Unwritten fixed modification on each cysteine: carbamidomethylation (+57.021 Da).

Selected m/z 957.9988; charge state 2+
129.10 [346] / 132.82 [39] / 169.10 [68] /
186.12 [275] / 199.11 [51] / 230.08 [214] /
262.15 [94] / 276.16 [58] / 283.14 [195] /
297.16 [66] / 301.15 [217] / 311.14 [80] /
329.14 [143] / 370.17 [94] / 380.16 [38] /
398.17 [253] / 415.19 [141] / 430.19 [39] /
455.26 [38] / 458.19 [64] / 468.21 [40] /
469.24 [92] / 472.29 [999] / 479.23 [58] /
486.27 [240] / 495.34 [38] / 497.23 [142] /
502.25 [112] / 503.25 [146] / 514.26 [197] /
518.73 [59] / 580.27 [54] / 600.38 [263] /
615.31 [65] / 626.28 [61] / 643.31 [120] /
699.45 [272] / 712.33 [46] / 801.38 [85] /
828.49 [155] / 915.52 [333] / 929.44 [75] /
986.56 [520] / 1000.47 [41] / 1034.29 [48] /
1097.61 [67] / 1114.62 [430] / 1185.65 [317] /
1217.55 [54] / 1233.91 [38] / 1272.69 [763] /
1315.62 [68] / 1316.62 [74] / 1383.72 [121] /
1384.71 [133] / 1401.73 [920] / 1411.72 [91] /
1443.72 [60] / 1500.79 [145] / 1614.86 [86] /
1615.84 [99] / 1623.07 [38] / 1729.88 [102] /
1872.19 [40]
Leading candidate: GKDNVESAQASEVKPLRS
Assignment confidence: 0.99
Theoretical neutral mass: 1913.9807 Da
Intensity explained: 83%
Protein's organism: Homo sapiens
Order not fixed by the main ion series: G1-K2, P15-L16, R17-S18
Peak assignments: b2-NH3 169.10 | b2 186.12 | internal DN 230.08 | y2 262.15 | b3-H2O 283.14 | b3 301.15 | internal DNV 329.14 | b4-NH3 398.17 | b4 415.19 | internal NVES 430.19 | y4-NH3 455.26 | internal DNVE 458.19 | y4 472.29 | a5 486.27 | internal KPLR 495.34 | b5-NH3 497.23 | b5 514.26 | y5 600.38 | a6 615.31 | b6-NH3 626.28 | b6 643.31 | y6 699.45 | b7-H2O 712.33 | b8 801.38 | y7 828.49 | y8 915.52 | b9 929.44 | y9 986.56 | b10 1000.47 | y10-NH3 1097.61 | y10 1114.62 | y11 1185.65 | y12 1272.69 | b13 1315.62 | b13 13C 1316.62 | y13-H2O 1383.72 | y13-NH3 1384.71 | y13 1401.73 | b14 1443.72 | y14 1500.79 | y15 1614.86 | y16 1729.88

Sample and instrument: Biological source: Homo sapiens. Recorded for this sample: clinical group: histologically normal; time: adult; material: rectum; extract: basic reversed-phase peptide fractionation; method: basic reversed-phase fractionation, LTQ Orbitrap Elite; fraction: 16. Fragmentation | HCD.